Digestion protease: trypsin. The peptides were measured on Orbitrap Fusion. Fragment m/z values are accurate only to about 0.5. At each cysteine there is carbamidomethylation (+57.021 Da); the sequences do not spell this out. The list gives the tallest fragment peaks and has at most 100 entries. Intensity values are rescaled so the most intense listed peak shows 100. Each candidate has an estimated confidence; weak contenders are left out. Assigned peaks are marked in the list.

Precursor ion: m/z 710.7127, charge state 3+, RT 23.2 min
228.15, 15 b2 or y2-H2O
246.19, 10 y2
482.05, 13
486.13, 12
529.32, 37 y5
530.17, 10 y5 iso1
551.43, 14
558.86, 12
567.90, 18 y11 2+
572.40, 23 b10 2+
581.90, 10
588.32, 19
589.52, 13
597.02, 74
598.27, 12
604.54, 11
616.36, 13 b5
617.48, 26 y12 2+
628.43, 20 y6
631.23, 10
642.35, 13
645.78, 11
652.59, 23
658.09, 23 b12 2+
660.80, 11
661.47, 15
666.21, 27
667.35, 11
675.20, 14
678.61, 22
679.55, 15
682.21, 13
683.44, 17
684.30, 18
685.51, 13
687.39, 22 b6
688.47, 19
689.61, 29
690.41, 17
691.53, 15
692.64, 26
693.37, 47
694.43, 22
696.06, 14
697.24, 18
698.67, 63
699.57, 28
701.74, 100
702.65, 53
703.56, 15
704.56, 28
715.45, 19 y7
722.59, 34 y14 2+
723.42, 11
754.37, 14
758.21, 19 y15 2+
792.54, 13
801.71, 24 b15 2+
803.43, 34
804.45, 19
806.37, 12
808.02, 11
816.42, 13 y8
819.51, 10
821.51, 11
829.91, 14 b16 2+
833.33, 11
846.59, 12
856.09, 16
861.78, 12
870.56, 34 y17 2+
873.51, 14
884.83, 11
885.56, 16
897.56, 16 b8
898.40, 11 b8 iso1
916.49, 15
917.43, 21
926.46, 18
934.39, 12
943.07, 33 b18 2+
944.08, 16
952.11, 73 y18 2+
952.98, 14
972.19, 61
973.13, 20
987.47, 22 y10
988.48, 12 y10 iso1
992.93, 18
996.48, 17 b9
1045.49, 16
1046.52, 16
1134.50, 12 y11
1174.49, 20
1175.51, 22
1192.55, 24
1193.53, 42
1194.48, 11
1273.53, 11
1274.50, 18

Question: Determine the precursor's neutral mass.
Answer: The value is 2129.116 Da, the product of (m/z − 1.00728) and 3.

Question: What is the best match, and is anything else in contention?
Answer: VKYPQAPIVM[Oxidation]GNTSVGPEVK
ID confidence: almost certain, 99%
Alternatives: none

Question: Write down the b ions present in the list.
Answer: b5, b6, b8, b9, b10, b12, b15, b16 and b18.